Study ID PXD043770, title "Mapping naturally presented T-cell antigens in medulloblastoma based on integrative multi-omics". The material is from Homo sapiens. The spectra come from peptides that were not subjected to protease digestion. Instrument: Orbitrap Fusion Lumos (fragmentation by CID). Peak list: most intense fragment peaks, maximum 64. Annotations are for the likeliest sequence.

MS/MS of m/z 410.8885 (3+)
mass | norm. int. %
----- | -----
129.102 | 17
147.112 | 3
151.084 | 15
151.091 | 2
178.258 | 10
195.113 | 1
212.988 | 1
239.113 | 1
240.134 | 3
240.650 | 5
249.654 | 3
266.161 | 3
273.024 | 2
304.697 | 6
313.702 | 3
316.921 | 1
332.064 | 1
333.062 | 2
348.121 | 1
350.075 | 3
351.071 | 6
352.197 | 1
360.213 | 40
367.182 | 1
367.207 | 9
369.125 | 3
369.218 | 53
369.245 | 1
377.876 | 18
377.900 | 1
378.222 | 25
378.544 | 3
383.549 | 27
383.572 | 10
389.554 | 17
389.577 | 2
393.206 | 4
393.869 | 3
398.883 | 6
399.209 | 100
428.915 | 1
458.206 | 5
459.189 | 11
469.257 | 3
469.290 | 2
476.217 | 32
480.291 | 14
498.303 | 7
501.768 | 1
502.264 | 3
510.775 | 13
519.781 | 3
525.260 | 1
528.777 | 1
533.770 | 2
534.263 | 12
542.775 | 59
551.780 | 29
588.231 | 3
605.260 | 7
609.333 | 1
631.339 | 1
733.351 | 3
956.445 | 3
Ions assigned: y1 +K 147.112; y4 +LTH 498.303; y4 2+ 249.654; y5 2+ +K 313.702; y6 2+ +E 378.222; y9 2+ +M[+15.9949]AE 551.780; b4 476.217; b5 +E 605.260; b6 +K 733.351; b6 2+ 367.182; b9 2+ +LTH 542.775; y1-H2O 129.102; y2-H2O 266.161; y3-H2O 367.207; y4-H2O 480.291; y4-H2O 2+ 240.650; y5-H2O 2+ 304.697; y6-H2O 2+ 369.218; y8-H2O 2+ 469.257; y9-CH4SO 2+ 519.781; b4-H2O 458.206; b4-NH3 459.189; b5-NH3 588.231; b9-H2O 2+ 533.770; b9-NH3 2+ 534.263; precursor-CH4SO 3+ 389.554; int. TH 239.113; int. M[+15.9949]AE 348.121; int. LTH 352.197
First choice: KM[+15.9949]AEEKLTHK - 99%
Chemical formula: C52H91N15O17S
Calculated monoisotopic mass: 1229.6438 Da
Bonds covered: 5 of 9
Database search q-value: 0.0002
Protein: Stathmin (STMN1, P16949)
Position in protein: 95-104
Observed mass: 1229.644 Da
Order not fixed by the main ion series: M2-E4, L7-H9